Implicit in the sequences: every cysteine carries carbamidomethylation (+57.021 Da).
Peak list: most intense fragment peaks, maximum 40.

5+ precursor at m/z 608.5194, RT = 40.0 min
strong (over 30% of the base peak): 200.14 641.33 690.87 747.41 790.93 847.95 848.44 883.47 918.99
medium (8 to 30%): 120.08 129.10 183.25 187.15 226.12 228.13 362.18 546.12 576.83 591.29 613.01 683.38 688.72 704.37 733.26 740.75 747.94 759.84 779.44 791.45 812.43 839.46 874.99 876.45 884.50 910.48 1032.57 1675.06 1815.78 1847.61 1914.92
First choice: TLM(+15.99)TQIDGVNLAANSLVESGHPRSREVK
Reliability: 0.90
Chemical formula: C127H216N40O44S
Precursor error: -0.3 ppm
Intensity explained: 65%
Cleavages seen: 12 of 27
Protein match: Spectrin beta chain, erythrocytic (SPTB, P11277)
Residues: 899-926
Organism: Homo sapiens
Neutral mass: 3037.561 Da
Peaks accounted for:
129.10  y1-H2O
187.15  a2
200.14  internal NL-CO
228.13  internal NL
362.18  b3
576.83  y10++
591.29  b5
641.33  y11++
690.87  y12++
704.37  b6
740.75  y21+++
747.41  y13++
790.93  y14++
847.95  y15++
883.47  y16++
910.48  y17-NH3++
918.99  y17++

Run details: The biological material was derived from Homo sapiens. Digest: trypsin. The technique used to fragment the peptides was HCD.